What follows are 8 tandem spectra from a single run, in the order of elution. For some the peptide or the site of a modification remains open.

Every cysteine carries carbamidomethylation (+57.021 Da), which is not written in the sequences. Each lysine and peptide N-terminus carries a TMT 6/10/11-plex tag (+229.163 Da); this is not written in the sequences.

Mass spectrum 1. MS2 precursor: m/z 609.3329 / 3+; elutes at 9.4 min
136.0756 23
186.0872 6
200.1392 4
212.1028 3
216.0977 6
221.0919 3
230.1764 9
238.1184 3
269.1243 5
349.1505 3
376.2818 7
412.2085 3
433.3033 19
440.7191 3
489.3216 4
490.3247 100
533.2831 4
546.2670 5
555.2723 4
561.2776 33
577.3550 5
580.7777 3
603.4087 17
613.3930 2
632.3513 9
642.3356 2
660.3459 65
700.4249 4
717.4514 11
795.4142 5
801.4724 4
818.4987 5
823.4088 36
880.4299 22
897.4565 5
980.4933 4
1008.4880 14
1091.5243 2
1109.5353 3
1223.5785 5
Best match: S[Formyl]SEVYGQTNIGGK
Confidence: about even
Not ruled out: SS[Formyl]EVYGQTNIGGK - about even
Fragment assignments for the leading candidate: 136.0756 imm Y, 186.0872 internal-GQ, 216.0977 internal-TN, 221.0919 internal-YG, 349.1505 internal-YGQ, 376.2818 y1, 433.3033 y2, 490.3247 y3, 533.2831 a3, 561.2776 b3, 603.4087 y4, 632.3513 a4, 642.3356 b4-H2O, 660.3459 b4, 700.4249 y5-NH3, 717.4514 y5, 795.4142 a5, 801.4724 y6-NH3, 818.4987 y6, 823.4088 b5, 880.4299 b6, 980.4933 a7, 1008.4880 b7, 1091.5243 b8-H2O, 1109.5353 b8, 1223.5785 b9

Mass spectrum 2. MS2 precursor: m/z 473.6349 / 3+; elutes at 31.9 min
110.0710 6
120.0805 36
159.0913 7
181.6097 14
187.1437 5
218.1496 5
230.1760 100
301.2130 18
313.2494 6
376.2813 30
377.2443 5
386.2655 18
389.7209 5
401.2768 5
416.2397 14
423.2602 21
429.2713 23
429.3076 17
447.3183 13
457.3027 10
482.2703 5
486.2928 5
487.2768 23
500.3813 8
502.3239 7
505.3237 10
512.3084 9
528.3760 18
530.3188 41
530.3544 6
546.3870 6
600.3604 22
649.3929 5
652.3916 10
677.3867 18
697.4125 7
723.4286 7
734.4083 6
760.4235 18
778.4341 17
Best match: no confident match

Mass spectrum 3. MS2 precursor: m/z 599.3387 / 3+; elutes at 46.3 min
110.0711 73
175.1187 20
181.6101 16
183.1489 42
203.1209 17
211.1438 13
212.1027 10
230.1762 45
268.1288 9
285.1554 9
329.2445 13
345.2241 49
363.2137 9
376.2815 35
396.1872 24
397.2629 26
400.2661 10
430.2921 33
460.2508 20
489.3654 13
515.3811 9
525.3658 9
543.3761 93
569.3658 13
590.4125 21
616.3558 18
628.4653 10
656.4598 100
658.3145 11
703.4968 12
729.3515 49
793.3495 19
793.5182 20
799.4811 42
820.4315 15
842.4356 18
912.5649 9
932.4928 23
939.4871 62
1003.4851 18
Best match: VTLIHPIAM[Oxidation]DDGLR
Confidence: almost certain
Not ruled out: none found
Matched intensity: 54%; Termini: one end was not made by the enzyme
Fragment assignments: 110.0711 imm H, 175.1187 y1, 183.1489 internal-PI-CO, 211.1438 internal-PI, 329.2445 b1, 345.2241 y3, 397.2629 b5++, 430.2921 b2, 460.2508 y4, 515.3811 a3, 525.3658 b3-H2O, 543.3761 b3, 628.4653 a4, 656.4598 b4, 793.3495 y7, 793.5182 b5, 1003.4851 y9

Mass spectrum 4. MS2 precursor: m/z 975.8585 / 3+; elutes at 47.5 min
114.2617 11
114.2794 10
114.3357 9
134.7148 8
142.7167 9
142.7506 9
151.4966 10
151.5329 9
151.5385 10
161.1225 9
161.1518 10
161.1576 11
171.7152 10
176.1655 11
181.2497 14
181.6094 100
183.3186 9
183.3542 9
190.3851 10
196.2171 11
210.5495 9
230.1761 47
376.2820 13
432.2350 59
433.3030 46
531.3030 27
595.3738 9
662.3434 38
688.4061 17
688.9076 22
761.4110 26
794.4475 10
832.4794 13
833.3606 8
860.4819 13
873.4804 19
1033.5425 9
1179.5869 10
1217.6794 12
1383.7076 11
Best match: SDVMVVGFDGTPDGEKAVNDGK with an M+1 precursor
Confidence: almost certain
Not ruled out: none found
Matched intensity: 46%
Fragment assignments: 376.2820 y1, 432.2350 b2, 433.3030 y2, 531.3030 b3, 595.3738 y7++, 662.3434 b4, 688.4061 y9++, 688.9076 y9++ isotope, 761.4110 b5, 794.4475 y11++, 832.4794 y6, 860.4819 b6, 873.4804 y13++, 1179.5869 b9

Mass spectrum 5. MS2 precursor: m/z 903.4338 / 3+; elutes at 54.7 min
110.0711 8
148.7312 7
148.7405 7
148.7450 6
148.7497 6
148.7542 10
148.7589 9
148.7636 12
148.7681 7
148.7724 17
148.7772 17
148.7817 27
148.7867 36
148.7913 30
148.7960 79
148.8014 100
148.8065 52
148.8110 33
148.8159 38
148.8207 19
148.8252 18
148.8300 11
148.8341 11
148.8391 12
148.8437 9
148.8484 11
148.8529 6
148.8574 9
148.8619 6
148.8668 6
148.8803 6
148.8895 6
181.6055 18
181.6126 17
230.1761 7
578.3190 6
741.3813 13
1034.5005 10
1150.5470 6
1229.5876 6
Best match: FSNYFFDTTQGHSQINGCTVR
Confidence: about even
Not ruled out: none found
Fragment assignments: 110.0711 imm H, 578.3190 b3, 741.3813 b4, 1034.5005 y9, 1150.5470 b7

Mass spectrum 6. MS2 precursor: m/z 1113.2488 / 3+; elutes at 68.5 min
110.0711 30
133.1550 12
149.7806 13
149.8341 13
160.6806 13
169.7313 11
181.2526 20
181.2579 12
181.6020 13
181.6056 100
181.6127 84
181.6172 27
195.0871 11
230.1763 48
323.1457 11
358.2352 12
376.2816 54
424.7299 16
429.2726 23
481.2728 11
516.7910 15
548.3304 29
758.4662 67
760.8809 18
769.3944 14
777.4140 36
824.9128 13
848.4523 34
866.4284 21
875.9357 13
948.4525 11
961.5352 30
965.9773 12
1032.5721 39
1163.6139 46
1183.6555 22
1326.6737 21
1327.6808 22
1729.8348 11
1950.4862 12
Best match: QAYGQALAMYHGQTYQIAPEQPLGDK with an M+1 precursor
Confidence: highly likely
Not ruled out: none found
Matched intensity: 54%
Fragment assignments: 110.0711 imm H, 195.0871 internal-HG, 323.1457 internal-HGQ, 358.2352 b1, 376.2816 y1, 429.2726 b2, 548.3304 y3, 758.4662 y5, 760.8809 b12++, 777.4140 b5, 824.9128 b13++, 848.4523 b6, 866.4284 b14-H2O++, 948.4525 b15-NH3++, 961.5352 b7, 1032.5721 b8, 1163.6139 b9, 1183.6555 y9, 1326.6737 b10, 1327.6808 b10 isotope

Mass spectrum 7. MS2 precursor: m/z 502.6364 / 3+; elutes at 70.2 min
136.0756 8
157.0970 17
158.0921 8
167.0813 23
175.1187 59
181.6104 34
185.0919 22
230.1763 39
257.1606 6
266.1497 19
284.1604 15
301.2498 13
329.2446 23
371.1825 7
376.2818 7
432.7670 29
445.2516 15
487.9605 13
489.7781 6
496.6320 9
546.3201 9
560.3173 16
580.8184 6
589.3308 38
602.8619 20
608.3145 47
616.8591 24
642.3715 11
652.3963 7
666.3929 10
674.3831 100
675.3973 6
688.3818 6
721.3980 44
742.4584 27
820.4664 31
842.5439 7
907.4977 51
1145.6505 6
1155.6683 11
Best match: VPSEQLTLLVR plus a sodium ion in place of a proton (+21.982 Da), site not determined
Confidence: less likely
Not ruled out: none found
Fragment assignments: 158.0921 y1-NH3, 175.1187 y1, 257.1606 y2-NH3, 329.2446 b1, 496.6320 prec-H2O+++, 580.8184 y10-NH3++, 589.3308 y10++, 842.5439 y7

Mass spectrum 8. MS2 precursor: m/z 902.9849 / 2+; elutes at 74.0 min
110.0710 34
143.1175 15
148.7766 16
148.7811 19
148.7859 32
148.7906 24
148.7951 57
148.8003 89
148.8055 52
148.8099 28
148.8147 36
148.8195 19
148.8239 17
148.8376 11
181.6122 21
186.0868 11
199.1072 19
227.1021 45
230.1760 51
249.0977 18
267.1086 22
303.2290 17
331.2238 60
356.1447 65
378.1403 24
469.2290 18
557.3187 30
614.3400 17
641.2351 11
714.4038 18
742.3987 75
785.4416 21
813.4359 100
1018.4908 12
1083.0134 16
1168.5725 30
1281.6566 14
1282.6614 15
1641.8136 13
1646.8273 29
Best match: ENSLWQGVPNYLR
Confidence: about even
Not ruled out: none found
Fragment assignments: 331.2238 a1

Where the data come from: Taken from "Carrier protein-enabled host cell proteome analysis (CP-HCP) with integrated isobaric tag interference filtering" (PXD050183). Sample source (organism): Escherichia coli. Recorded for this sample: strain: DH5-alpha; material: cell lysate digest; medium: LB broth. The digest was prepared with trypsin. Instrument = Orbitrap Fusion; fragmentation = HCD.